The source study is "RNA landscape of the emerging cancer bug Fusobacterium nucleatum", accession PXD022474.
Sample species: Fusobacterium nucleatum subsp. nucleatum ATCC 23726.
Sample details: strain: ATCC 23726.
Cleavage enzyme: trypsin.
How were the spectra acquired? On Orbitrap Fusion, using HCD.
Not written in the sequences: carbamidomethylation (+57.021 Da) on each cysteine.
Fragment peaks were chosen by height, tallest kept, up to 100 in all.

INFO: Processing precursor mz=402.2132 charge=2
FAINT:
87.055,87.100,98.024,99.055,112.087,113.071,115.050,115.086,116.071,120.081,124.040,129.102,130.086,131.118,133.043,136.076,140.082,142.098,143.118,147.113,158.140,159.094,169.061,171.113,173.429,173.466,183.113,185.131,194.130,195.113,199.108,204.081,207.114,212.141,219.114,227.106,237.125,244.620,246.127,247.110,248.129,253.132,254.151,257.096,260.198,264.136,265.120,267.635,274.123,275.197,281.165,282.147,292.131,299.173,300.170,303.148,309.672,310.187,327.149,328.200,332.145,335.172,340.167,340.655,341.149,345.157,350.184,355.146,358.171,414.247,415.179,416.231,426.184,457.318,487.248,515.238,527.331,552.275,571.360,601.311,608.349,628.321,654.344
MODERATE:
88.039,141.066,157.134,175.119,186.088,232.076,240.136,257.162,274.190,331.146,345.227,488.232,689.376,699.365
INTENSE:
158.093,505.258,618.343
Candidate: NAICAVR - 0.99
PTMs: only the fixed ones; Molecular formula: C32H58N12O10S; Calculated mass: 802.4120 Da; Bonds covered: 6 of 6; From protein: L-serine ammonia-lyase (sdaA, D5RCJ4); Species: Fusobacterium nucleatum; Precursor neutral mass: 802.412 Da; Order not fixed by the main ion series: none
Interpreted peaks: [(87.055, "a(1)"), (112.087, "immonium R-NH3"), (133.043, "immonium C(cam)"), (143.118, "int AV-CO"), (157.134, "int AI-CO"), (158.093, "a(2)"), (159.094, "a(2) iso1"), (169.061, "b(2)-NH3"), (171.113, "int AV"), (175.119, "y(1)"), (185.131, "int AI"), (186.088, "b(2)"), (204.081, "int CA-CO"), (232.076, "int CA"), (244.620, "y(4)-NH3 2+"), (246.127, "int IC-CO"), (253.132, "y(4) 2+"), (257.162, "y(2)-NH3"), (274.123, "int IC"), (274.190, "y(2)"), (281.165, "b(3)-H2O"), (282.147, "b(3)-NH3"), (299.173, "b(3)"), (309.672, "y(5) 2+"), (328.200, "y(3)-NH3"), (331.146, "int CAV"), (345.227, "y(3)"), (487.248, "y(4)-H2O"), (488.232, "y(4)-NH3"), (505.258, "y(4)"), (601.311, "y(5)-NH3"), (618.343, "y(5)"), (689.376, "y(6)")]